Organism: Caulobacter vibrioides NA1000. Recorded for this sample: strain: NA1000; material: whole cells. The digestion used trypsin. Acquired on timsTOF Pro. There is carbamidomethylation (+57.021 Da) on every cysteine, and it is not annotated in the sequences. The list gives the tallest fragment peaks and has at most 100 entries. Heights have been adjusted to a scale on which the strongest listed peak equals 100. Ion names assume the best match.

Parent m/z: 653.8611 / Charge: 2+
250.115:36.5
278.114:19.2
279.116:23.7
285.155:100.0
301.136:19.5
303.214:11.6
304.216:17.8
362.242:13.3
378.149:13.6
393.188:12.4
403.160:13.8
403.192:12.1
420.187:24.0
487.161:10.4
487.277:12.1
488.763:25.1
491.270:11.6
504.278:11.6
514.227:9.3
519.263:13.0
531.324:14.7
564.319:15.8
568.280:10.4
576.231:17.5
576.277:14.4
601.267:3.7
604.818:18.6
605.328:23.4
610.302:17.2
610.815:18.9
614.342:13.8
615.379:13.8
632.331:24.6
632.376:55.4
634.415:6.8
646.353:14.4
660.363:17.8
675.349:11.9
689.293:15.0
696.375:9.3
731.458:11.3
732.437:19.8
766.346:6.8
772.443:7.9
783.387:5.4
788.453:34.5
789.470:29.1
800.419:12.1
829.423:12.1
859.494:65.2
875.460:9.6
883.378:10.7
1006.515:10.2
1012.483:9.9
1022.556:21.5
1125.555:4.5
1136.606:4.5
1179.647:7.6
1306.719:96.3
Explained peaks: 303.214: y2; 531.324: y4; 632.376: y5; 788.453: y7; 859.494: y8; 1022.556: y9; 1136.606: y10; 285.155: b3; 519.263: b5; 576.277: b6; 675.349: b7; 875.460: b9; 420.187: internal ANYA
Best hit: VANYAGVTVERK (99%)
Formula: C57H95N17O18 | Precursor error: +2.7 ppm | Matched intensity: 34% | Bonds covered: 9 of 11 | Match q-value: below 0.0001 | Protein match: Ferrous iron transport protein B (CCNA_00749, A0A0H3C5G5) | Position in protein: 42-53 | Observed mass: 1305.708 Da | Residues the ladder does not order: V1-A2, R11-K12